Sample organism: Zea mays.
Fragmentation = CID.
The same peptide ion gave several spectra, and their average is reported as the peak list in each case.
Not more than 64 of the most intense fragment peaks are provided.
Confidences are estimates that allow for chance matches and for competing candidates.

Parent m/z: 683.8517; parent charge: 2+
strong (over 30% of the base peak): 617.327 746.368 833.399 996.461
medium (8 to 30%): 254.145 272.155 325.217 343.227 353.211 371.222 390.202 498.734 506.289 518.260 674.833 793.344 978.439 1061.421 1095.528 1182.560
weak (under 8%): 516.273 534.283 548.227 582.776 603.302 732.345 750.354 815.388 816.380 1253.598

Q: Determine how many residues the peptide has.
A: 12 residues.

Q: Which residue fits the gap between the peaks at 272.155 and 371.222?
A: Between the peaks lies a gap of 99.067, matching valine (V), for which the residue mass is 99.068.

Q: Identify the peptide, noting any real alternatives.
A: LASVYSEVQTNR - 0.99

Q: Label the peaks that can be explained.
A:
996.46	y8
833.40	y7
746.37	y6
617.33	y5
518.26	y4
1182.56	y10
353.21	b4-H2O
674.83	precursor-H2O 2+
254.15	b3-H2O
1095.53	y9
390.20	y3
272.16	b3
498.73	y8 2+
978.44	y8-H2O
343.23	a4
506.29	a5
371.22	b4
516.27	b5-H2O
534.28	b5
816.38	y7-NH3
1253.60	y11
815.39	y7-H2O
750.35	b7
582.78	y10-H2O 2+
603.30	b6-H2O
732.35	b7-H2O

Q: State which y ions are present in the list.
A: y3, y4, y5, y6, y7, y8, y9, y10 and y11.

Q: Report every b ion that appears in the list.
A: b3, b4, b5 and b7.

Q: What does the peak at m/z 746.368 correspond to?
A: The annotation at m/z 746.368 is y6, which stands for the last 6 residues (EVQTNR), charge 1+.